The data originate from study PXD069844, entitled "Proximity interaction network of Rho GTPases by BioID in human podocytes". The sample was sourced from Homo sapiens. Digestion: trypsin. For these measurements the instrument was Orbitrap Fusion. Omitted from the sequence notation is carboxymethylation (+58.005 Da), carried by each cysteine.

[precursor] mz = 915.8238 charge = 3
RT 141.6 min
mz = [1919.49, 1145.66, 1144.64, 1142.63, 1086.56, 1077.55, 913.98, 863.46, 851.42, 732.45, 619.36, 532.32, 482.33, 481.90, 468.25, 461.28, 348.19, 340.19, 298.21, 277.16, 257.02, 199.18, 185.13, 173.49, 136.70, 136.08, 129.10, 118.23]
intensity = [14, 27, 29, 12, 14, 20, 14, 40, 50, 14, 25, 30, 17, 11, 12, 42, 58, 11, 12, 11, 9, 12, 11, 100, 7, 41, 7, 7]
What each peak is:
619.36,y10 2+
1086.56,y18 2+
185.13,b2
348.19,b3
461.28,b4
129.10,y1-H2O
1077.55,y18-H2O 2+
136.08,Y immonium
Sequence: LAYLLQQTDEYVANLTELVRQHK
Match probability: 60%
Competing matches: something unlisted [40%]
Measured neutral mass: 2744.450 Da